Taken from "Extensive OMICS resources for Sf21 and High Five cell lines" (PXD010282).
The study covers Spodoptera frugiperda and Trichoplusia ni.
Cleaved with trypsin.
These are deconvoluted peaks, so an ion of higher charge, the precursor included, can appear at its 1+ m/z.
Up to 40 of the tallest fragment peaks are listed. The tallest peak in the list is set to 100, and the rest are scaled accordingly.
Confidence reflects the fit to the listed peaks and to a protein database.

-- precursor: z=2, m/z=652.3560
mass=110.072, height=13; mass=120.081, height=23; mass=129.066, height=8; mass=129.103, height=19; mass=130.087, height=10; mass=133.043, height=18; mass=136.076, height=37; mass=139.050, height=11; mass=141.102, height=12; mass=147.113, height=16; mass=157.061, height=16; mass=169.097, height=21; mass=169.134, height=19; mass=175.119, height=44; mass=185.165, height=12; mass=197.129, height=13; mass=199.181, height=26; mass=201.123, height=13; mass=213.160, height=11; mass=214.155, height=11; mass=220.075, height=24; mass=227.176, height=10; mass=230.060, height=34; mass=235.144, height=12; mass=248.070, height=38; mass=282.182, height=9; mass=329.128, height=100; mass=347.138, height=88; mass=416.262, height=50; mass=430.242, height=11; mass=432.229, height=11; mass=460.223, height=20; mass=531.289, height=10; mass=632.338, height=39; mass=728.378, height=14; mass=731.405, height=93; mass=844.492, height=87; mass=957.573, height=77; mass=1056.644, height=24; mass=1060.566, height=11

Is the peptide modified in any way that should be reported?
Yes. Present: carbamidomethylation on C1.

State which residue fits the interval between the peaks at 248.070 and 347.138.
The observed gap, 99.068, agrees with the residue mass of valine (V), 99.068.

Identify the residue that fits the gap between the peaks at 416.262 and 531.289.
The observed gap, 115.027, agrees with the residue mass of aspartate (D), 115.027.

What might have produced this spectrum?
C[+57.0215]SVLIVTDVAAR (0.99)

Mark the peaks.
[(329.128, "b3-H2O"), (731.405, "y7"), (347.138, "b3"), (844.492, "y8"), (957.573, "y9"), (416.262, "y4"), (175.119, "y1"), (632.338, "y6"), (248.070, "b2"), (230.060, "b2-H2O"), (199.181, "int(LI-CO)"), (220.075, "a2"), (1056.644, "y10"), (460.223, "b4"), (133.043, "a1"), (201.123, "int(VT)"), (185.165, "int(VL-CO)"), (213.160, "int(VL)"), (432.229, "a4"), (531.289, "y5"), (227.176, "int(LI)")]

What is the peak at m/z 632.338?
m/z 632.338, ion y6, the last 6 residues (TDVAAR), charge 1+.

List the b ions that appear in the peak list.
b2, b3 and b4.

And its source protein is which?
RNA helicase (LOC118268544, A0A9R0F6Q9, Spodoptera frugiperda), residues 334 to 345 (not unique: other genes encoding it, 2).